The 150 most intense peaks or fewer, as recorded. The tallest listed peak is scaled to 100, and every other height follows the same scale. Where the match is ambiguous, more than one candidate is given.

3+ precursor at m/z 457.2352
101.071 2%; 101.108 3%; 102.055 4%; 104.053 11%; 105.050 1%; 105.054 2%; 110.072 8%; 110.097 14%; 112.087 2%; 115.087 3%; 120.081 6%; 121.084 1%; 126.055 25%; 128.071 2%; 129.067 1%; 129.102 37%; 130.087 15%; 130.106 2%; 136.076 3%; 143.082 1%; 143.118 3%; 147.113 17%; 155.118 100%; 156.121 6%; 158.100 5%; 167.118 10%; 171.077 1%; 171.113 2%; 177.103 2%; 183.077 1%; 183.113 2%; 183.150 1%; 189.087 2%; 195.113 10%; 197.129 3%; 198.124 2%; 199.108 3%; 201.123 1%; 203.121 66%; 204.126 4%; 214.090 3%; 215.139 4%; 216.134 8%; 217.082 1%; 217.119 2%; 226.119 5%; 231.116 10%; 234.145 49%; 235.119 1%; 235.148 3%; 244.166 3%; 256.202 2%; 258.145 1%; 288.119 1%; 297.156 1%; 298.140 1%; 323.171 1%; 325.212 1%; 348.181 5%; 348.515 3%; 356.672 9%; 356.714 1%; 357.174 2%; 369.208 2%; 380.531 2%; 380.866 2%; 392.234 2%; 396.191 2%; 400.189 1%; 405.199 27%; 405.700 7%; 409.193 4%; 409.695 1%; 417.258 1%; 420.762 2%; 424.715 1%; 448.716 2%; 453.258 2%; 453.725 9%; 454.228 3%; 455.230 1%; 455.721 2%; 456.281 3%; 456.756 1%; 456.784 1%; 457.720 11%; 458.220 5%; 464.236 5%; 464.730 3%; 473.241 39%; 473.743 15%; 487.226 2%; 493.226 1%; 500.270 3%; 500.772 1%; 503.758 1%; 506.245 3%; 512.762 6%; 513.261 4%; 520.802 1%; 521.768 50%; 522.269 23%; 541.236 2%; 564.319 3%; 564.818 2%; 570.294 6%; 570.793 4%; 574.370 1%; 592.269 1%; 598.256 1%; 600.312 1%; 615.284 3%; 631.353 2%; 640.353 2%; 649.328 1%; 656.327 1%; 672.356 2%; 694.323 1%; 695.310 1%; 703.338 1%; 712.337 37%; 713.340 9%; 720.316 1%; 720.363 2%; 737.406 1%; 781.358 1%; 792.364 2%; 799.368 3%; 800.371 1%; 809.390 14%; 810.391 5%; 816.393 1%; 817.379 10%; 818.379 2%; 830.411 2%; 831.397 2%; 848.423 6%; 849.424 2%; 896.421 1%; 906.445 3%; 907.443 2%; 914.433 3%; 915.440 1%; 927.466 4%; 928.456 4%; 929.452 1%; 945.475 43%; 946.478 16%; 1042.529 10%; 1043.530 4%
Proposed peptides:
1. VMPPPQARGSDSK: 0.99
Mods: none
Molecular formula: C57H96N18O19S
Monoisotopic mass: 1368.6820 Da
Mass error: +1.3 ppm
Matched intensity: 54%
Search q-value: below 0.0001
Taxon: Mus musculus
Observed mass: 1368.684 Da
Identified fragments: 203.121 [a2], 521.768 [y10++], 234.145 [y2], 945.475 [y9], 473.241 [y9++], 129.102 [y1-H2O], 522.269 [y10++ isotope], 147.113 [y1], 946.478 [y9 isotope], 473.743 [y9++ isotope], 130.087 [y1-NH3], 104.053 [imm M], 1042.529 [y10], 195.113 [internal PP], 231.116 [b2], 167.118 [internal PP-CO], 216.134 [y2-H2O], 570.294 [y11++], 848.423 [y8], 512.762 [y10-H2O++], 464.236 [y9-H2O++], 226.119 [internal PQ], 348.181 [y10+++], 204.126 [a2 isotope], 570.793 [y11++ isotope], 513.261 [y10-H2O++ isotope], 927.466 [y9-H2O], 1043.530 [y10 isotope], 928.456 [y9-NH3], 348.515 [y10+++ isotope], 101.108 [imm K], 235.148 [y2 isotope], 464.730 [y9-NH3++], 198.124 [internal PQ-CO], 720.363 [y7], 101.071 [imm Q], 217.119 [y2-NH3], 380.866 [y11+++ isotope], 380.531 [y11+++], 130.106 [y1-H2O isotope], 453.258 [internal PQAR], 849.424 [y8 isotope], 831.397 [y8-NH3], 112.087 [imm R-NH3], 830.411 [y8-H2O], 424.715 [y8++], 493.226 [y5], 323.171 [internal PPQ], 703.338 [y7-NH3], 649.328 [y6], 929.452 [y9-NH3 isotope], 297.156 [internal PQA]

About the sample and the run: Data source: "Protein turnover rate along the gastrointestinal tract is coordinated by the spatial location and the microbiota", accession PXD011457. The sample is from Mus musculus. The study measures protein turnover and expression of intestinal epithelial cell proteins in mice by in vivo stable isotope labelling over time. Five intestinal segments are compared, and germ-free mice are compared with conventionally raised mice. Experimental condition: fraction: SAX fraction pH 11. enzyme=trypsin. For these spectra the fragmentation method was HCD.